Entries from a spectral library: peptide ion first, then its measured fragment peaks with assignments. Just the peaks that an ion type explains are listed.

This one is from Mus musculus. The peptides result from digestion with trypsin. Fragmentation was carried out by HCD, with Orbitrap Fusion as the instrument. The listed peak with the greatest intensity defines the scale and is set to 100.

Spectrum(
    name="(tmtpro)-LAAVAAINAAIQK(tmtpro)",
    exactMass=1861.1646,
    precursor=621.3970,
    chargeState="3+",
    peakList={228.14: (14, "IN internal"), 257.13: (9, "NAA internal"), 281.68: (10, "y2-17^2+"), 299.17: (9, "AIN internal"), 305.22: (9, "tag ion"), 370.21: (7, "AAIN internal"), 418.30: (14, "b1"), 451.32: (93, "y1"), 489.34: (15, "b2"), 560.38: (49, "b3"), 561.37: (8, "y2-18"), 562.36: (27, "y2-17"), 579.38: (57, "y2"), 659.44: (63, "b4"), 692.47: (39, "y3"), 730.48: (53, "b5"), 763.50: (24, "y4"), 801.52: (100, "b6"), 914.60: (13, "b7"), 948.59: (8, "y6"), 1028.65: (7, "b8")}
)
Est. probability: 99%

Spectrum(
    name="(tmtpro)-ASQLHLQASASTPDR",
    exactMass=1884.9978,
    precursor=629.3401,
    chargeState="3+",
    peakList={101.07: (8, "immonium Q"), 110.07: (100, "immonium H"), 175.12: (52, "y1"), 213.09: (6, "PD internal"), 223.16: (8, "LH-28 internal"), 251.15: (12, "LH internal"), 370.17: (14, "y3-17"), 376.25: (7, "b1"), 387.20: (9, "y3"), 421.25: (56, "b5^2+"), 477.79: (17, "b6^2+"), 541.82: (23, "b7^2+"), 573.33: (11, "b3-18"), 577.34: (13, "b8^2+"), 591.34: (53, "b3"), 646.32: (11, "y6"), 704.43: (100, "b4"), 733.35: (17, "y7"), 804.39: (41, "y8"), 841.48: (9, "b5"), 915.42: (12, "y9-17"), 932.45: (60, "y9"), 1045.53: (50, "y10"), 1182.59: (11, "y11")}
)
Est. probability: 99%